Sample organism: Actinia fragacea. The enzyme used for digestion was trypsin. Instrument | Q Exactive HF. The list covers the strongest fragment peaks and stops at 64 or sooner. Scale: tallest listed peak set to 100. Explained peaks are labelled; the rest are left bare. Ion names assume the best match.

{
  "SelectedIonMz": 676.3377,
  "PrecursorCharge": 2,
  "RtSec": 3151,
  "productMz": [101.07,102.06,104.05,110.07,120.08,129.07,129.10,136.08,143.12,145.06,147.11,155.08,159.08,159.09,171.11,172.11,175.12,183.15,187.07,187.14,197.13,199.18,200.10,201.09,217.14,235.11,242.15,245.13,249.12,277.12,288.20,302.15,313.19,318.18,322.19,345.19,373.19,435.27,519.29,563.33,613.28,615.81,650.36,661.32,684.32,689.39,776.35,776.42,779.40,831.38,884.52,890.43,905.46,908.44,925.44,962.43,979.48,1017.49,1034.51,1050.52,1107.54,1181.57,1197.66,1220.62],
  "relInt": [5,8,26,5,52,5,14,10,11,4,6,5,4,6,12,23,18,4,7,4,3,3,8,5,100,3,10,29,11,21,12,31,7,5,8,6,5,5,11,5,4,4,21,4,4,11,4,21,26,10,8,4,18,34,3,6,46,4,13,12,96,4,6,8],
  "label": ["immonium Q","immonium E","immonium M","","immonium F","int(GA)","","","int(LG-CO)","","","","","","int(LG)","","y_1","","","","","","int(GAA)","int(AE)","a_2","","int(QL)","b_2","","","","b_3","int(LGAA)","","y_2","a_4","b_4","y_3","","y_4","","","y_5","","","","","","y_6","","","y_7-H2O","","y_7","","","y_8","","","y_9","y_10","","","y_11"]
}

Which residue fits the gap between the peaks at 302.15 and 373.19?
Gap of 71.04 observed, consistent with residue mass 71.04 for alanine (A).

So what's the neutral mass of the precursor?
(m/z − 1.00728) × 2 = 1350.661 Da.

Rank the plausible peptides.
MLGAAEESQLFR
Probability correct: 99%
Runners-up: none

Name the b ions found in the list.
b2, b3 and b4.